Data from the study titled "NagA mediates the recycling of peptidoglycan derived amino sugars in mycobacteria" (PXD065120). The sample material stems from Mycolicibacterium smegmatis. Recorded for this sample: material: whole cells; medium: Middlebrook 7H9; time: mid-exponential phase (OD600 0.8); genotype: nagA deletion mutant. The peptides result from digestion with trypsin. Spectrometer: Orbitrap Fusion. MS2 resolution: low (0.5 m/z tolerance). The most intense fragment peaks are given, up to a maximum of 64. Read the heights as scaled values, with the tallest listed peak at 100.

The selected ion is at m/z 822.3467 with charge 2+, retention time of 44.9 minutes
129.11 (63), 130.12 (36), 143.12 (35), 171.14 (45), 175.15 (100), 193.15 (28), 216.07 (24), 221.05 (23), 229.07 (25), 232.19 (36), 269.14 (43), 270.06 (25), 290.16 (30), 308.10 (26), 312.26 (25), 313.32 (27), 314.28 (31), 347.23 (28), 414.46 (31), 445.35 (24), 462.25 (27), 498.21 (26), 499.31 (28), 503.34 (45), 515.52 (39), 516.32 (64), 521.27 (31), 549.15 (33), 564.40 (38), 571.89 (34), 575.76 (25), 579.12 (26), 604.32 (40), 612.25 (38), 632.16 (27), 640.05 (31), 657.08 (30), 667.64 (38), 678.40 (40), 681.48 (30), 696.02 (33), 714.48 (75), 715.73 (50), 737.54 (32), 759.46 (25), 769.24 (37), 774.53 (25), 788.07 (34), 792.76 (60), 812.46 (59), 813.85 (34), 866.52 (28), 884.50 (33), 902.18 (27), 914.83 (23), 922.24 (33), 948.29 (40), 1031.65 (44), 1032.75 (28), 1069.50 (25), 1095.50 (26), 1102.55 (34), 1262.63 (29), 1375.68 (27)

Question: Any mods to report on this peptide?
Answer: Yes, this peptide has oxidation on M3, carbamidomethylation on C4 and oxidation on M8.

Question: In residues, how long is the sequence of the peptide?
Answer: Number of residues: 14.

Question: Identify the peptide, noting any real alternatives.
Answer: GLM[Oxidation]C[Carbamidomethyl]AFSM[Oxidation]PTPEDR
ID confidence: 99%

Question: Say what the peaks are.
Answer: 175.15 (y1), 516.32 (y4), 714.48 (y6), 948.29 (y8), 1095.50 (y9), 737.54 (y12(2+)), 171.14 (b2), 549.15 (b5), 498.21 (y4-18), 499.31 (y4-17), 143.12 (a2), 290.16 (y2 or a3)

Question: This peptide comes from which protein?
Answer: L-lysine-epsilon aminotransferase (lat, I7FH82), residues 392 to 405.